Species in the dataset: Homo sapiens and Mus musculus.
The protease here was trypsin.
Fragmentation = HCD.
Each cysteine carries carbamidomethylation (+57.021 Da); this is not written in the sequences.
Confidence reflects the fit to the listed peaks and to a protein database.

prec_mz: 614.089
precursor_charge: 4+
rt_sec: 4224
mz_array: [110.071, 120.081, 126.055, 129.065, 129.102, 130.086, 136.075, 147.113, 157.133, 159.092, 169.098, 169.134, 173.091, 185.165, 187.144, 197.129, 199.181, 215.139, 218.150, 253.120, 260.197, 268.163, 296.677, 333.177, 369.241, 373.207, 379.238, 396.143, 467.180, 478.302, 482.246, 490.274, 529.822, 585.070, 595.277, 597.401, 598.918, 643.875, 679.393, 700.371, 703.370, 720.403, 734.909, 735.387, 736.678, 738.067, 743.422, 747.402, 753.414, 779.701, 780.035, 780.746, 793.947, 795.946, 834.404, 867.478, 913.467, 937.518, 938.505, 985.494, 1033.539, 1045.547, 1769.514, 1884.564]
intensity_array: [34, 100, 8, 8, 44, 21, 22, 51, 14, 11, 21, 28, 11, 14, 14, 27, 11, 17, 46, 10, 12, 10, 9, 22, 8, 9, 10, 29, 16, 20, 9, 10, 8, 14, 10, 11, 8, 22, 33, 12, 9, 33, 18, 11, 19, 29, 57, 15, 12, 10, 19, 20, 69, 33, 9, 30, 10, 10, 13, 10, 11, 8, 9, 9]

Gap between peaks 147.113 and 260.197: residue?
Observed difference: 113.084. Matching residue: leucine or isoleucine (L/I). Residue mass: 113.084.

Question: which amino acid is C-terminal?
Lysine, K.

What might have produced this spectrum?
VPPAINQFTQALDRQTATQLLK (confidence 90%)

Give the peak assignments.
- 120.081: imm. F
- 129.102: y_1-H2O+
- 130.086: y_1-NH3+
- 147.113: y_1+
- 169.098: int. PA
- 169.134: a_2+
- 173.091: int. TA
- 187.144: y_3++
- 197.129: b_2+
- 260.197: y_2+
- 478.302: b_5+
- 529.822: y_9++
- 643.875: y_11++
- 679.393: y_12++
- 703.370: b_7-NH3+
- 720.403: b_7+
- 734.909: y_13-NH3++
- 743.422: y_13++
- 793.947: y_14++
- 867.478: b_8+

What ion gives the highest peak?
m/z 120.081 represents imm. F, namely the immonium ion of phenylalanine.

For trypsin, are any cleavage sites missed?
1, located after R14.